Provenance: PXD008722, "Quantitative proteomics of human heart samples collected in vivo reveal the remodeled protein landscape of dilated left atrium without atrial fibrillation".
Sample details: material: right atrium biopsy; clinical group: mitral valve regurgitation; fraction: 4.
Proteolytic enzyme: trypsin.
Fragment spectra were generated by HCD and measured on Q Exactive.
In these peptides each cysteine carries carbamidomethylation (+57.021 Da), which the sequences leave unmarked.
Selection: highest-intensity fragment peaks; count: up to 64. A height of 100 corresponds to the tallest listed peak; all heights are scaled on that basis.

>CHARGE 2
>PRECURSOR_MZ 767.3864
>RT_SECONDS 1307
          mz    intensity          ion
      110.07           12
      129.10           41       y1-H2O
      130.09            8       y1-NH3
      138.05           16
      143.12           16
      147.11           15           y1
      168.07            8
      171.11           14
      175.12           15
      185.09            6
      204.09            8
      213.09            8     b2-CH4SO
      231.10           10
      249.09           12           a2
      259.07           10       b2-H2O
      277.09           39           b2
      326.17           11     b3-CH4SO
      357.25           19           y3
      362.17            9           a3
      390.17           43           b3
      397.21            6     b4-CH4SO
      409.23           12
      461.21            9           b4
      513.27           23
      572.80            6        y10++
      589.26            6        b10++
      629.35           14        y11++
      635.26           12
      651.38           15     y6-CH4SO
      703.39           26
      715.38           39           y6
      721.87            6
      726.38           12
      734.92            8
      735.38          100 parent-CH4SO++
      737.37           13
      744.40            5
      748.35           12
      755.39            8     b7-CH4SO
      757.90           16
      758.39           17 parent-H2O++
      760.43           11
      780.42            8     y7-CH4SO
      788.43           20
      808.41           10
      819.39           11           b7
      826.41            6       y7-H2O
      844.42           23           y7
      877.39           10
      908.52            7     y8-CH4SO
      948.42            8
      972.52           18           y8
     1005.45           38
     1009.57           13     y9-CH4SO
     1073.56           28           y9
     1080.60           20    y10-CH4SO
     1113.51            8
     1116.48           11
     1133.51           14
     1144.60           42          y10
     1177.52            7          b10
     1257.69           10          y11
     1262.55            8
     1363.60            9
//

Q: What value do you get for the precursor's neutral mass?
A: A neutral mass of 1532.758 Da follows from (m/z − 1.00728) × 2.

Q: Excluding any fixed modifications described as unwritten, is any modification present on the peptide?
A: Yes. Modification entry: oxidation on M1 and oxidation on M9.

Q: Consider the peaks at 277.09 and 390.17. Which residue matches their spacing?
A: Subtraction gives 113.08, which matches the residue mass of leucine or isoleucine (L/I) (113.08).

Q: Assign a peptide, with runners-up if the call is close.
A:
1. M(ox)EIATKEPM(ox)NPIK - 0.99

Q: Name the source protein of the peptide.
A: Inorganic pyrophosphatase 2, mitochondrial (PPA2, Q9H2U2), residues 106 to 118.

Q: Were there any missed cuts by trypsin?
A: 1 altogether: after K6.